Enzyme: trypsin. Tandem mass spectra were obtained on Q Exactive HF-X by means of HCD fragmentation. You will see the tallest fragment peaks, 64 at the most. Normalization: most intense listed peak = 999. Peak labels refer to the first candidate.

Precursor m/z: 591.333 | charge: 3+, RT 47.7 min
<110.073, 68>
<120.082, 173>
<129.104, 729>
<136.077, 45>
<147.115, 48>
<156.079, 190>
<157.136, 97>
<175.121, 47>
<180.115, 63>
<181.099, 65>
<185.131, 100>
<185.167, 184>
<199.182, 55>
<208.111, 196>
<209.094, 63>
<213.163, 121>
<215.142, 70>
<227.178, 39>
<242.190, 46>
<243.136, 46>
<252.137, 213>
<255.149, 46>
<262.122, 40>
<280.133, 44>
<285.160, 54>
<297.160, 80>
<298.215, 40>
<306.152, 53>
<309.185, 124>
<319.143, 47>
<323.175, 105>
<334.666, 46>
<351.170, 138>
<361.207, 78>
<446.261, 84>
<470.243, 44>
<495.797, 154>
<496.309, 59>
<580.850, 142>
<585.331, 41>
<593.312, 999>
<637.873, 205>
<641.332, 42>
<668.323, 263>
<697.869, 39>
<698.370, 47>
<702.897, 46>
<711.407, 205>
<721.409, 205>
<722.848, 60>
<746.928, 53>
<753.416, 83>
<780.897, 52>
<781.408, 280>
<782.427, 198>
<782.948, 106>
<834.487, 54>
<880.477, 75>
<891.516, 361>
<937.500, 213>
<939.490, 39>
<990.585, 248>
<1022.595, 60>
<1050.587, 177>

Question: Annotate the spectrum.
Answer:
y1 175.121
y5 593.312
y5++ 297.160
y6 721.409
y6++ 361.207
y7 834.487
y8 891.516
y8++ 446.261
y9 990.585
y9++ 495.797
y11++ 580.850
y12++ 637.873
y13++ 711.407
y14++ 746.928
b2 209.094
b3 280.133
b4 351.170
y13-NH3++ 702.897
b3-H2O 262.122
a2 181.099
a3 252.137
a4 323.175
prec-H2O+++ 585.331
internal IV-CO 185.167
internal IV 213.163
internal LK 242.190
internal NGI 285.160
internal FNG 319.143
immonium F 120.082
immonium Y 136.077

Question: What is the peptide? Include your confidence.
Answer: (pyro)-QPAAFNGIVGLKPTYGR
How sure: fairly high, 90%

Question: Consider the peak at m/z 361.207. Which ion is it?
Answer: m/z 361.207 is labelled y6++, which refers to the last 6 residues (KPTYGR), charge 2+.

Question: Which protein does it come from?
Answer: Glutamyl-tRNA(Gln) amidotransferase subunit A (gatA, A0AB35G2T6, Leuconostoc gelidum), residues 180 to 196; it is shared, with other genes numbering 1.

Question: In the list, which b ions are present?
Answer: b2, b3 and b4.

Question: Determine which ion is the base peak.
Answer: You are looking at y5 at m/z 593.312, which corresponds to the last 5 residues (PTYGR), charge 1+.